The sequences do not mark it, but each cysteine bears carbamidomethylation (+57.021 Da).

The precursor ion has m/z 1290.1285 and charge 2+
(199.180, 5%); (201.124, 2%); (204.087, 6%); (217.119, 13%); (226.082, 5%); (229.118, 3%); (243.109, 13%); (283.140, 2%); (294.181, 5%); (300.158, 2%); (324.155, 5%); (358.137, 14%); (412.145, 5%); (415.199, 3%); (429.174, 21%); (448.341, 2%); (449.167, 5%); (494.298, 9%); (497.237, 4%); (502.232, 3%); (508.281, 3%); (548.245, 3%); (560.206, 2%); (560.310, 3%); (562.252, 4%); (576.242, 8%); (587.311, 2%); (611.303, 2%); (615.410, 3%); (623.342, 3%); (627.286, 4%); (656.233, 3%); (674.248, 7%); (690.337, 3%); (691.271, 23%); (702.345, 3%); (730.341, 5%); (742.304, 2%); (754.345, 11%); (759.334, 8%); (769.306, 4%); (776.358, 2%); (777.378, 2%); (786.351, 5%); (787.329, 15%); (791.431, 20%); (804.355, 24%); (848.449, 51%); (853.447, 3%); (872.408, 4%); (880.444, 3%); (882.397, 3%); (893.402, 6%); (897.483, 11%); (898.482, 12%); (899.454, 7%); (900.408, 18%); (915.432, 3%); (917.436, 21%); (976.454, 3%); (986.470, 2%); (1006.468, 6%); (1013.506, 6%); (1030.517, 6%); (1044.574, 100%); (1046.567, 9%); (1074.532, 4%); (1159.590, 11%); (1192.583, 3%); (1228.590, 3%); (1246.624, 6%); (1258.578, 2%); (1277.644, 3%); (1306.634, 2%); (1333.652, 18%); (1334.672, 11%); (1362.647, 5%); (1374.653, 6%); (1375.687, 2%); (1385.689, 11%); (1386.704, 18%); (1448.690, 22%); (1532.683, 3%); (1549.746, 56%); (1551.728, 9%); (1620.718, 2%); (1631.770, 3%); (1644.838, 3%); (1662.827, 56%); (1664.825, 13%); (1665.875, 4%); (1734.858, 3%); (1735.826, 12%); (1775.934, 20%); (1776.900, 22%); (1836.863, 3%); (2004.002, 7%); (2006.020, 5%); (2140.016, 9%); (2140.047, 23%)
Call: NQDAFDIIITDSSDPVGPAESLFK
Confidence in the match: 99%
Precursor mass error: -0.6 ppm | Bonds covered: 17 of 23 | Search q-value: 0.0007 | Source protein: Spermidine synthase (srm, F1R3G8) | Location: 151-174 | Measured neutral mass: 2578.242 Da
Peaks accounted for: [(294.18, "y2"), (494.30, "y4"), (623.34, "y5"), (791.43, "y7"), (848.45, "y8"), (1044.57, "y10"), (1159.59, "y11"), (1246.62, "y12"), (1448.69, "y14"), (1549.75, "y15"), (1662.83, "y16"), (2004.00, "y19"), (243.11, "b2"), (358.14, "b3"), (429.17, "b4"), (576.24, "b5"), (691.27, "b6"), (804.36, "b7"), (917.44, "b8"), (1030.52, "b9"), (226.08, "b2-NH3"), (412.15, "b4-NH3"), (674.25, "b6-NH3"), (786.35, "b7-H2O"), (787.33, "b7-NH3"), (900.41, "b8-NH3"), (1013.51, "b9-NH3"), (1228.59, "b11-H2O"), (548.25, "a5"), (776.36, "a7"), (201.12, "int(SL)"), (229.12, "int(DI)"), (449.17, "int(DAFD)")]

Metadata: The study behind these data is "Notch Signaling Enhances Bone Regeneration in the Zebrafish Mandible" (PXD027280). Material from Danio rerio was analysed. Conditions of this sample: material: regenerating mandible tissue. Enzyme: trypsin. Instrument used: Q Exactive HF. The software merged each recognised isotope cluster into one peak at charge 1.